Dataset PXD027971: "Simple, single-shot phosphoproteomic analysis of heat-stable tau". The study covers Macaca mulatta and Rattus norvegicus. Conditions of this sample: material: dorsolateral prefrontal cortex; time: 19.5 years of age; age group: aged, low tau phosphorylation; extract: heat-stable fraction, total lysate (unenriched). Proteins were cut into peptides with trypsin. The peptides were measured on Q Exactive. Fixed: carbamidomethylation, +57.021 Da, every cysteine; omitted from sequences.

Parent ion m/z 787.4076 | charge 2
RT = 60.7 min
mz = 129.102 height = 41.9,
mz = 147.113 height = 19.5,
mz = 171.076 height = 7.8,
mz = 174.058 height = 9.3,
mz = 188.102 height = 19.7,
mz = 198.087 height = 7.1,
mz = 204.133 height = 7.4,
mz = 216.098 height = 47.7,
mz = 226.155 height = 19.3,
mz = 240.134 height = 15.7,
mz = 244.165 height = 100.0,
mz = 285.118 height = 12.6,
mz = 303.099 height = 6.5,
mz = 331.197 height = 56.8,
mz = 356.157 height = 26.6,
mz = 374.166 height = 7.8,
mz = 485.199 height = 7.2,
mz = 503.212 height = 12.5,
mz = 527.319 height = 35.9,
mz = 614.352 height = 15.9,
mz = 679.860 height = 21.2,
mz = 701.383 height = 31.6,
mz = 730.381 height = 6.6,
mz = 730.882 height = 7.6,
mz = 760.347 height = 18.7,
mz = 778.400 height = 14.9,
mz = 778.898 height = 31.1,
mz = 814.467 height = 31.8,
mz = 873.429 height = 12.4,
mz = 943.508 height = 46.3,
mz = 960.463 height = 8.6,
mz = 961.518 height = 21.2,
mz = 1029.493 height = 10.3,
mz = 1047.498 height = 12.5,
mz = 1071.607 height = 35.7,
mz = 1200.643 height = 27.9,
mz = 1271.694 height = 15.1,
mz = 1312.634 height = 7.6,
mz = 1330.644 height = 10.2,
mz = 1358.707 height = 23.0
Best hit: NTSAEKELSSPVSPK
ID confidence: 99%
Modified residues: none | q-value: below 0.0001 | Order taken from the database: P11-V12
Ions assigned: 244.165 [y2], 331.197 [y3], 216.098 [b2], 943.508 [y9], 129.102 [y1-H2O], 527.319 [y5], 1071.607 [y10], 814.467 [y8], 701.383 [y7], 778.898 [precursor-NH3(2+)], 1200.643 [y11], 356.157 [b4-H2O], 1358.707 [y13], 679.860 [y13(2+)], 188.102 [a2], 147.113 [y1], 226.155 [y2-H2O], 760.347 [b7], 614.352 [y6], 1271.694 [y12], 778.400 [precursor-H2O(2+)], 285.118 [b3-H2O], 503.212 [b5], 1047.498 [b10], 873.429 [b8], 1029.493 [b10-H2O], 1330.644 [b13], 960.463 [b9], 374.166 [b4], 730.882 [y14(2+) isotope], 1312.634 [b13-H2O], 485.199 [b5-H2O], 198.087 [b2-H2O], 730.381 [y14(2+)]